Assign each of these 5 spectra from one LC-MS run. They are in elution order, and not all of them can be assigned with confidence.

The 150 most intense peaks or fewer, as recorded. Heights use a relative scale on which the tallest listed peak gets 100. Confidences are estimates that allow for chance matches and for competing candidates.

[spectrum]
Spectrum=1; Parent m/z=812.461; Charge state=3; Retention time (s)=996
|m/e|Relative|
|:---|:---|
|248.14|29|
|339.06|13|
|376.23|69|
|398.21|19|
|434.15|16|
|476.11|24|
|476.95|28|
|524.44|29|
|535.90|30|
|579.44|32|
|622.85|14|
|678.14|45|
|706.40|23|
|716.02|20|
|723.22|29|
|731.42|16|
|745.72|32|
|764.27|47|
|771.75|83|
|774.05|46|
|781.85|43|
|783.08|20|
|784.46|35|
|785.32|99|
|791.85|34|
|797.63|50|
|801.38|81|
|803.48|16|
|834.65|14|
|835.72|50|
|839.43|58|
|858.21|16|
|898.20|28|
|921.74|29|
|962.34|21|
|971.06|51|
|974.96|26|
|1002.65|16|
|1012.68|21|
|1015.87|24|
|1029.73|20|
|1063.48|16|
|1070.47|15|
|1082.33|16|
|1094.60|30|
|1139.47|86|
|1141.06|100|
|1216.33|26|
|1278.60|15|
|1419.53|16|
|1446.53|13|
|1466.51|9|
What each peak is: nothing assigned
Proposed sequence: not identified

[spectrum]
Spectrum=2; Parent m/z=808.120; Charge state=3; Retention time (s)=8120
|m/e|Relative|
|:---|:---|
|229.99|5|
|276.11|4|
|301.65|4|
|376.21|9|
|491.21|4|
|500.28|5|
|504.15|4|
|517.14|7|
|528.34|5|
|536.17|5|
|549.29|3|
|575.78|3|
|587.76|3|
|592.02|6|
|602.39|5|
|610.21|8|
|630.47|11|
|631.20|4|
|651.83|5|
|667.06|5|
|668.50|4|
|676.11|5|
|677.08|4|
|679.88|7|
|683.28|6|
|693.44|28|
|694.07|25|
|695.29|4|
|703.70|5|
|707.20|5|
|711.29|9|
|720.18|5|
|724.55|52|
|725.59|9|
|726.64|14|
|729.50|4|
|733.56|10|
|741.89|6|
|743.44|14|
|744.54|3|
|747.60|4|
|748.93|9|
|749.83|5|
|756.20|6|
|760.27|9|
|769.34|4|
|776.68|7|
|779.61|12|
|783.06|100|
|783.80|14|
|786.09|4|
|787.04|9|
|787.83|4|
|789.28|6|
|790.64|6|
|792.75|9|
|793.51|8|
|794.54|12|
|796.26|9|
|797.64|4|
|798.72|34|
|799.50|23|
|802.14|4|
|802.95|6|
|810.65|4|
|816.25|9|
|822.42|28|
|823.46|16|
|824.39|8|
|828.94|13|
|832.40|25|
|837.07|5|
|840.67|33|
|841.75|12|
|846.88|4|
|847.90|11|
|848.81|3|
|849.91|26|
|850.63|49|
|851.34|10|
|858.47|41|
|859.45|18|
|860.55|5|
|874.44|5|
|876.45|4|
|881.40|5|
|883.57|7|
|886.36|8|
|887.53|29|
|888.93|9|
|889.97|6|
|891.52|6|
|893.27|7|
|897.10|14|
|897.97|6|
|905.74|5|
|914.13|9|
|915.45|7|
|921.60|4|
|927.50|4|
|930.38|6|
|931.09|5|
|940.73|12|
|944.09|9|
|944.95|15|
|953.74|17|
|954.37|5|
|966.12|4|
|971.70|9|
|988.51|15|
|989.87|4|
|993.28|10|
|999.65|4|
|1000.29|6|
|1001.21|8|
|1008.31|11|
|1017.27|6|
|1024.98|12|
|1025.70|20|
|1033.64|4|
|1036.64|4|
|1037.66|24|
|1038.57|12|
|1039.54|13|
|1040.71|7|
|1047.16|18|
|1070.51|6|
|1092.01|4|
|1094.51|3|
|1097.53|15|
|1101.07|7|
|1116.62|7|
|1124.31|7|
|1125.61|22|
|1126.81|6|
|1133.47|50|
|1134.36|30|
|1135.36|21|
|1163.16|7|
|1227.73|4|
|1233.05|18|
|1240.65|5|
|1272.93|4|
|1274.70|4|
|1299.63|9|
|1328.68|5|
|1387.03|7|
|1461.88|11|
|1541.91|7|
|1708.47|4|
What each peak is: 376.21 is y1, 630.47 is b3, 693.44 is b8++, 724.55 is y4, 726.64 is y9++, 743.44 is b4, 744.54 is b4 13C, 783.06 is y10++, 792.75 is b10++, 822.42 is y5-NH3, 823.46 is y5-NH3 13C, 840.67 is y11++, 858.47 is b5, 859.45 is b5 13C, 897.10 is y12++, 940.73 is y6, 953.74 is y13++ or b6-H2O, 971.70 is b6, 1037.66 is y7, 1038.57 is y7 13C
Proposed sequence: [+229.1629]-TWLIDLGK[+229.1629]PTDC[+57.0215]STK[+229.1629], probability 0.95
Theoretical neutral mass: 2421.3546 Da; Intensity explained: 29%

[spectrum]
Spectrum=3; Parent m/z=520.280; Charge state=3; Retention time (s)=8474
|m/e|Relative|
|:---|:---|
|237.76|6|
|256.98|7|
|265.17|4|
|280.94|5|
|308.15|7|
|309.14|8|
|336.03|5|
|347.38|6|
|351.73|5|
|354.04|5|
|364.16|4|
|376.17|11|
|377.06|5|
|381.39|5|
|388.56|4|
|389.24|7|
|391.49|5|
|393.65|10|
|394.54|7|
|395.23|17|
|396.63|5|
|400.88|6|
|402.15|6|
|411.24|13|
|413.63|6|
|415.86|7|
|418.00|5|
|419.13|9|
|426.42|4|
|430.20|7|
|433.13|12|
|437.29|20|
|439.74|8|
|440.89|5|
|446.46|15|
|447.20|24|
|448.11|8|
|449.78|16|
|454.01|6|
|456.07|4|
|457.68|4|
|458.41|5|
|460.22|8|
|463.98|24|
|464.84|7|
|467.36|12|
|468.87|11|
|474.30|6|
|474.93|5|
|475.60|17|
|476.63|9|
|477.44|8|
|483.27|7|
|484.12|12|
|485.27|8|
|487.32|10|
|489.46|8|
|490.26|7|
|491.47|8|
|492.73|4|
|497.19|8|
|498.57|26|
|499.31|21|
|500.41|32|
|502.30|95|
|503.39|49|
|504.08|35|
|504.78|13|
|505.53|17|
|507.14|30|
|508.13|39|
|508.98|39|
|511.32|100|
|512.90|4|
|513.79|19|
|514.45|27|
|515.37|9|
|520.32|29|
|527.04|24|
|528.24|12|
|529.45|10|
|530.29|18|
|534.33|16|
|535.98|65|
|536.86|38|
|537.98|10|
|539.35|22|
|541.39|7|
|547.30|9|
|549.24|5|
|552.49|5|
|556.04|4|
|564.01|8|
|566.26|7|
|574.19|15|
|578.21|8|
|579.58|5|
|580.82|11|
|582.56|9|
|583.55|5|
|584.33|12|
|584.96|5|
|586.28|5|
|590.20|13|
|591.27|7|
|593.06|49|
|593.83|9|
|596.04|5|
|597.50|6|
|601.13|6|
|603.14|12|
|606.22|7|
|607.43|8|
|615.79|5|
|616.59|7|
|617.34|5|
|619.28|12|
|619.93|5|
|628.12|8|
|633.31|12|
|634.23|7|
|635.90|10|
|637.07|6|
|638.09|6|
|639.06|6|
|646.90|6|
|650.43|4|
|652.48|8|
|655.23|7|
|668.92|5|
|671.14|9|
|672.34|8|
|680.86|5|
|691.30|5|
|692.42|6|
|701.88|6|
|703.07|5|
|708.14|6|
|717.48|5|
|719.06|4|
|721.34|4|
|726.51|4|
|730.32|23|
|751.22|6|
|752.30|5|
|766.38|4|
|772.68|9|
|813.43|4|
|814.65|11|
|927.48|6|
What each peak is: nothing assigned
Proposed sequence: not identified

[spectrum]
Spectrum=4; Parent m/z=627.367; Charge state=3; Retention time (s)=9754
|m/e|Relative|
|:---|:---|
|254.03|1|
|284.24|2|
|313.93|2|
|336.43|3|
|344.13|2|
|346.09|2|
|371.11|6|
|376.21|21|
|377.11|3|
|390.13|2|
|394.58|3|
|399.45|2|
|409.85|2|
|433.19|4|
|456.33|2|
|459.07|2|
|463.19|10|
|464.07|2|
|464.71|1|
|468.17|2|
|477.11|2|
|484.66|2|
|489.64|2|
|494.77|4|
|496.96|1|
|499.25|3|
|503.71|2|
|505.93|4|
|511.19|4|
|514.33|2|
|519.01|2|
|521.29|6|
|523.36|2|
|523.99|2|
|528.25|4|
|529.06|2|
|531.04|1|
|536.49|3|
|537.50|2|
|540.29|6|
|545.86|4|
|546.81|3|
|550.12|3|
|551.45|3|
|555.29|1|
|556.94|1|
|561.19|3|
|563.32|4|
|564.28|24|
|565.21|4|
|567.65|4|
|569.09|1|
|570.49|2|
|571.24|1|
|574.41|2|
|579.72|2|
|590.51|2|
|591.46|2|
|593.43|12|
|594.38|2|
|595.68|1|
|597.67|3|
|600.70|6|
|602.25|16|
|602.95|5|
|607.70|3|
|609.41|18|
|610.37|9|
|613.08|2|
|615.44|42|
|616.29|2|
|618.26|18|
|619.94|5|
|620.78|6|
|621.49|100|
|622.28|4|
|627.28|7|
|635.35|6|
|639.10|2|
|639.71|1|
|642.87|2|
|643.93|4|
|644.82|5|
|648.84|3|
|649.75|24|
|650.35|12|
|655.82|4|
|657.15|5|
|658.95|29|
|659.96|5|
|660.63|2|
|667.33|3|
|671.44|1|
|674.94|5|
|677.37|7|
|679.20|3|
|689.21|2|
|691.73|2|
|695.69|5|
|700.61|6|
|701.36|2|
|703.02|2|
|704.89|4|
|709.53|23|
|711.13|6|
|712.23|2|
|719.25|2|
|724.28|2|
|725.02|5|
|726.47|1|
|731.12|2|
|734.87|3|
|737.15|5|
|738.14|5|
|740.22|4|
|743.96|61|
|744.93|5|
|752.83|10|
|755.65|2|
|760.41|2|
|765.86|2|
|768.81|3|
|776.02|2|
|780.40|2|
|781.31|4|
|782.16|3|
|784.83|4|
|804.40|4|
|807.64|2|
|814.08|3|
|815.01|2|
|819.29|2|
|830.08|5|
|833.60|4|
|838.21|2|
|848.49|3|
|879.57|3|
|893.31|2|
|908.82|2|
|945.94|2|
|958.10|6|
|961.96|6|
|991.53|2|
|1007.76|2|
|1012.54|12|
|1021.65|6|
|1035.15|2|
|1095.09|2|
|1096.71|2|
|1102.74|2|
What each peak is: 376.21 is y1, 463.19 is y2, 464.07 is y2 13C, 564.28 is y3, 565.21 is y3 13C, 593.43 is b9-H2O++, 602.25 is b9++, 618.26 is b3, 621.49 is precursor-H2O+++, 649.75 is b10-H2O++, 658.95 is b10++, 677.37 is y4, 709.53 is b11++, 743.96 is b12-H2O++, 752.83 is b12++ or y12++, 804.40 is b5
Proposed sequence: [+229.1629]-FQIGELANTLTSK[+229.1629], probability 0.75; or something unlisted, probability 0.25

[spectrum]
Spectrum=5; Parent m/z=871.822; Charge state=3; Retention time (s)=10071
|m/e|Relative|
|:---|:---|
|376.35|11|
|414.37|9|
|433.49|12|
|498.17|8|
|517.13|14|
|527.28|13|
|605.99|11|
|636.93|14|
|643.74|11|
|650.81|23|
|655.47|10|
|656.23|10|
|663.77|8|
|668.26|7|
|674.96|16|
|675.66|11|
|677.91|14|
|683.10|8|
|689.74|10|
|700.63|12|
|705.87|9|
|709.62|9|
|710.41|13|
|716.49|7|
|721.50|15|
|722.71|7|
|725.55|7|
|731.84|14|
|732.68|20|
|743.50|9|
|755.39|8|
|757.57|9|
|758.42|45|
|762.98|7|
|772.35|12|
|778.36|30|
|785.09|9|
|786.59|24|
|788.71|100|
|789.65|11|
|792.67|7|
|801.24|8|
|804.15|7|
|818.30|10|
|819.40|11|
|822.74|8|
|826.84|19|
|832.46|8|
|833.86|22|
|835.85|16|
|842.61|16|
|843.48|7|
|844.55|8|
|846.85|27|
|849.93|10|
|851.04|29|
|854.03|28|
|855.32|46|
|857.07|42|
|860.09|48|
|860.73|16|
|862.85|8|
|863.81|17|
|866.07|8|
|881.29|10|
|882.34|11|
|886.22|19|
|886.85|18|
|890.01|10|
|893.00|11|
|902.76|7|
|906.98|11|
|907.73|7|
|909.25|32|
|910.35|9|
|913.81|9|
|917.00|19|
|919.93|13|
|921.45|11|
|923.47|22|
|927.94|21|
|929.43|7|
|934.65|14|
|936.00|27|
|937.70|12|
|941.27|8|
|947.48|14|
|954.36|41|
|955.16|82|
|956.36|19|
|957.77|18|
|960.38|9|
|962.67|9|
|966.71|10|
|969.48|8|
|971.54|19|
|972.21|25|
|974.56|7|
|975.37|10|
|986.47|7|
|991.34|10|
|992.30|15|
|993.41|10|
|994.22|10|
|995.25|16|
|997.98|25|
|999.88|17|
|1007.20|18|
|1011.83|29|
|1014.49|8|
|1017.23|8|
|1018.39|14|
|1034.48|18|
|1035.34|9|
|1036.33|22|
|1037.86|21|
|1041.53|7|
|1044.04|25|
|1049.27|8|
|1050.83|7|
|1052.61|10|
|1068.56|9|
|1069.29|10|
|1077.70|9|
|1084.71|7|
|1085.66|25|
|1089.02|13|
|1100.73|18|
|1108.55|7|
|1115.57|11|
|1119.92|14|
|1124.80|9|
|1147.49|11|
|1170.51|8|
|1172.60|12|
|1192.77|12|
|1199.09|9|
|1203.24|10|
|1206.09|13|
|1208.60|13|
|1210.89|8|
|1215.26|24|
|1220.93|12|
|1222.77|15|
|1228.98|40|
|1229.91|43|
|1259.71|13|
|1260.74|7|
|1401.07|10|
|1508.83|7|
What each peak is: 414.37 is b2, 517.13 is y5, 527.28 is b3, 655.47 is b4, 721.50 is b11++, 725.55 is y7-H2O, 743.50 is y7, 788.71 is y15++, 842.61 is y8, 843.48 is y8 13C, 851.04 is b13++, 866.07 is precursor-H2O+++, 936.00 is b15++, 1041.53 is y10, 1044.04 is y19++, 1049.27 is b17++, 1077.70 is b18++, 1100.73 is y20++, 1124.80 is b8, 1172.60 is y11, 1259.71 is y12, 1260.74 is y12 13C
Proposed sequence: [+229.1629]-ALLQERPSTESMQAVILGLTAR, probability 0.80; or something unlisted, probability 0.20

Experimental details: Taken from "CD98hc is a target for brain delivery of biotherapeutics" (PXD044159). Sample species: Homo sapiens. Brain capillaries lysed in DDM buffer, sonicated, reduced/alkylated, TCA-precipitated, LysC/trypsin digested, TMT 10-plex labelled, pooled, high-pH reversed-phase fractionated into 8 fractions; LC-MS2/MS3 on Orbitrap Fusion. Protease for the digest: trypsin. The measurements used Orbitrap Fusion as the mass spectrometer and CID for fragmentation. Fragment tolerance: 0.5 m/z.